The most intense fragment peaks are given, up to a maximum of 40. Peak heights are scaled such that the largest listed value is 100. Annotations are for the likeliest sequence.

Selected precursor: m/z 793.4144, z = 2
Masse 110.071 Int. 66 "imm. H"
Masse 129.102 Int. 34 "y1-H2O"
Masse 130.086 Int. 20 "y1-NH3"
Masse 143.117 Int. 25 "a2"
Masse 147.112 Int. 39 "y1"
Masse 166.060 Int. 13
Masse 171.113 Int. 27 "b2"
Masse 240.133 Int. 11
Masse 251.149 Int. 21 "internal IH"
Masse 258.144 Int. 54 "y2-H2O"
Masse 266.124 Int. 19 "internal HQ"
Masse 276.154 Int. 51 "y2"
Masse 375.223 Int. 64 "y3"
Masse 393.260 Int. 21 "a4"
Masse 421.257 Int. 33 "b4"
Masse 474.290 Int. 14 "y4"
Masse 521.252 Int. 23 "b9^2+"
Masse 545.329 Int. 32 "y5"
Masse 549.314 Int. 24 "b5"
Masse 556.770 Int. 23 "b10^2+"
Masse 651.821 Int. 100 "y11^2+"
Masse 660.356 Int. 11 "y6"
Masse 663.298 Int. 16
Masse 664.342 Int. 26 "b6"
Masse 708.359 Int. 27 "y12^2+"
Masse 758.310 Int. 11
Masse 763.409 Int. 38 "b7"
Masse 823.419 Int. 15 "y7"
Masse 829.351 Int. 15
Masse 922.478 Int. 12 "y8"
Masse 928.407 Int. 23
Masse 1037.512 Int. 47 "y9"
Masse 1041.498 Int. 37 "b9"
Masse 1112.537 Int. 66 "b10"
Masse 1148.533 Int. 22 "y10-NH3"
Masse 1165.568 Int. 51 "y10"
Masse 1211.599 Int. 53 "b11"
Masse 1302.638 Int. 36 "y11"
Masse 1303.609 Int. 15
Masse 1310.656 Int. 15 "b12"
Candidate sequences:
* AVIHQDVYDAVVEK (99%)
Modifications: none
Precursor error: -0.3 ppm
Explained intensity: 92%
Backbone bonds with an ion: 12 of 13
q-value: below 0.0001
Protein's organism: Bacillus atrophaeus
Observed mass: 1584.814 Da
Order not shown by the fragments: A1-V2

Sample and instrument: Taxon: Bacillus atrophaeus ATCC 9372. Conditions of this sample: strain: ATCC 9372; material: spores; extract: SDS-PAGE single band, trypsin digest. The digestion used trypsin. Recorded on Q Exactive HF.